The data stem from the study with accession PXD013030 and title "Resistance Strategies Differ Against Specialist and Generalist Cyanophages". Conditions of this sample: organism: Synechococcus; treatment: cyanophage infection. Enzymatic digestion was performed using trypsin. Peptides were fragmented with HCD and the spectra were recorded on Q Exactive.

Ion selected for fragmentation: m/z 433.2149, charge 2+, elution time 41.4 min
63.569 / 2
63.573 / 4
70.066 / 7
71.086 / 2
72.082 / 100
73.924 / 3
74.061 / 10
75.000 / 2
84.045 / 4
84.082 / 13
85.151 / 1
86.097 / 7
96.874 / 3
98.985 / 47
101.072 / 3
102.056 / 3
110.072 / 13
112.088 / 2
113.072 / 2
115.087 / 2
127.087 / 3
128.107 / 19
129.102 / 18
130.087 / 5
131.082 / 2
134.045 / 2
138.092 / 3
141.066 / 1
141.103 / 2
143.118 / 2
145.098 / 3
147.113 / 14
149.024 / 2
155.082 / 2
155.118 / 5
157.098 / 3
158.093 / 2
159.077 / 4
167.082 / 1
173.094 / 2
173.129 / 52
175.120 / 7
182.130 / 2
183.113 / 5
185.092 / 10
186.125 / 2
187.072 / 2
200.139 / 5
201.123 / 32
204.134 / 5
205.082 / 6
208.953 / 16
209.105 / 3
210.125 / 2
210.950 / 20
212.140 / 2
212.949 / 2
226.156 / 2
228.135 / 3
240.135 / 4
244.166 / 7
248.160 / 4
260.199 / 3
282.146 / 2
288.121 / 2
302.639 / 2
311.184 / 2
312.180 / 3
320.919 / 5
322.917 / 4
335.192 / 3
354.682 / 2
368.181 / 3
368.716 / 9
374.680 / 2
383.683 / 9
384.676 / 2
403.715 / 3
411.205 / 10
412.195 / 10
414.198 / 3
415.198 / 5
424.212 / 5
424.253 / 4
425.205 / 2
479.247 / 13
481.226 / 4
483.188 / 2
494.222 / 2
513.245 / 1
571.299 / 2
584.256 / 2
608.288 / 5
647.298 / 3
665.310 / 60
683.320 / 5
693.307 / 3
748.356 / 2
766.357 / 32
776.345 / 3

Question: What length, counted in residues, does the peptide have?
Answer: Residues: 9.

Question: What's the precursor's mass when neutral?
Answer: Computed: 864.415 Da. Method: (m/z − 1.00728) × 2.

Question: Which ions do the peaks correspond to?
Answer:
- imm V, 72.082
- imm T, 74.061
- imm E-H2O, 84.045
- imm K-NH3, 84.082
- imm E, 102.056
- y1-H2O, 129.102
- y1-NH3, 130.087
- internal TG-CO, 131.082
- internal TG-H2O, 141.066
- y1, 147.113
- internal TG, 159.077
- a2, 173.129
- b2-H2O, 183.113
- internal GE, 187.072
- b2, 201.123
- b3-H2O, 240.135
- y2, 248.160
- internal TGE, 288.121
- y3, 335.192
- y8-H2O 2+, 374.680
- y8 2+, 383.683
- parent-H2O 2+, 424.212
- y5, 479.247
- y6, 608.288
- y7-H2O, 647.298
- y7, 665.310
- y8, 766.357

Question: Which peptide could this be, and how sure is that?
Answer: VTGEGSSTK
Certainty: 90%

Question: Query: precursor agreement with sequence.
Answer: The m/z calculates to 433.2167, so the error is -4.2 ppm.